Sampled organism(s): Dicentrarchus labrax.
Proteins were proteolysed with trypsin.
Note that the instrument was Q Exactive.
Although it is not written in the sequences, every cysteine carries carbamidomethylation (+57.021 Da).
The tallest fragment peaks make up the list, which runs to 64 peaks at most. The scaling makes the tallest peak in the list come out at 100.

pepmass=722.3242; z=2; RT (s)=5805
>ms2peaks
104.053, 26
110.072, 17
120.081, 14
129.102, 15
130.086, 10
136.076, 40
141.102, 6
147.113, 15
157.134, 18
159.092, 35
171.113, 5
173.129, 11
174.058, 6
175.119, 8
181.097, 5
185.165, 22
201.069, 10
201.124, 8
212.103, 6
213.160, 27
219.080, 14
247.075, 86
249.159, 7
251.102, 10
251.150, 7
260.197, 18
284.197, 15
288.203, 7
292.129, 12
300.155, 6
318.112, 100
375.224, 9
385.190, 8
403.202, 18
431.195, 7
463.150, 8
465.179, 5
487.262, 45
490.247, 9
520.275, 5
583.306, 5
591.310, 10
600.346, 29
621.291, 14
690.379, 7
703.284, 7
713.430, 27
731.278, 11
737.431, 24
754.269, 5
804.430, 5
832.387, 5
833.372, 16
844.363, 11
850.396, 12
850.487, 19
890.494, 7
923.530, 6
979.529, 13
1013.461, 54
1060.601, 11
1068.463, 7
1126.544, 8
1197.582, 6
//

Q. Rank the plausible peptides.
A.
1. MDAIYQTMDDLK (90%)

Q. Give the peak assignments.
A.
mz,ion
104.053,imm M
129.102,y1-H2O
130.086,y1-NH3
136.076,imm Y
147.113,y1
219.080,a2
247.075,b2
260.197,y2
292.129,internal YQ
300.155,internal DAI
318.112,b3
375.224,y3
403.202,a4
431.195,b4
463.150,internal TMDD
490.247,y4
621.291,y5
832.387,y7-H2O
833.372,y7-NH3
850.396,y7
1013.461,y8
1126.544,y9
1197.582,y10

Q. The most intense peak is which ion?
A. The annotation at m/z 318.112 is b3, which stands for the first 3 residues (MDA), charge 1+.

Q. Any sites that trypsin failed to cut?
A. None.